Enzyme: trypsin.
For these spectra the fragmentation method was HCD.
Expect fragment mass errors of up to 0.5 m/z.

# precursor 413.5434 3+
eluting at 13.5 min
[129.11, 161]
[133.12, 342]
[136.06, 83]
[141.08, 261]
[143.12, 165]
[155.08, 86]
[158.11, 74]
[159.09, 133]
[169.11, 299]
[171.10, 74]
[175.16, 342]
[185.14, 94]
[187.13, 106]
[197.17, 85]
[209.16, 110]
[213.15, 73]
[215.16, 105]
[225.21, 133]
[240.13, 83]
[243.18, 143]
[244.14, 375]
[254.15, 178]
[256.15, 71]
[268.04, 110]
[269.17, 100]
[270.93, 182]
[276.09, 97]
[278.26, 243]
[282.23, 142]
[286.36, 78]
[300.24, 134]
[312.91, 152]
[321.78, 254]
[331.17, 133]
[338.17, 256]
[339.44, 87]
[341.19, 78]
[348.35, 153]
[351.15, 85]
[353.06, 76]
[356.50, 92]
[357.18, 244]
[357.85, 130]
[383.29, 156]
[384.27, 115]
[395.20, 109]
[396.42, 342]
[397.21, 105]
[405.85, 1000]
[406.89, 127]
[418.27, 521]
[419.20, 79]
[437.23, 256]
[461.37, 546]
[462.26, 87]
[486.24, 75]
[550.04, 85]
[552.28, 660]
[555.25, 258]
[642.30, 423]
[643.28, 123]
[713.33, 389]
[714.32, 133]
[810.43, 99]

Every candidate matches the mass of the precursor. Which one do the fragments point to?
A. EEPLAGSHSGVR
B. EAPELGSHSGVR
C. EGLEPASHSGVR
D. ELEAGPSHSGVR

C
Matched fragment ions of the b and y series: 9 for A, 9 for B, 14 for C and 9 for D.

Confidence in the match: 0.99
Peak annotations: 175.16 y1 | 331.17 y3 | 418.27 y4 | 555.25 y5 | 278.26 y5²⁺ | 642.30 y6 | 321.78 y6²⁺ | 713.33 y7 | 357.18 y7²⁺ | 810.43 y8 | 405.85 y8²⁺ | 187.13 b2 | 158.11 y1-NH3 | 256.15 y2-H2O | 461.37 y9-H2O²⁺ | 159.09 a2 | 419.20 y4 M+1 | 643.28 y6 M+1 | 714.32 y7 M+1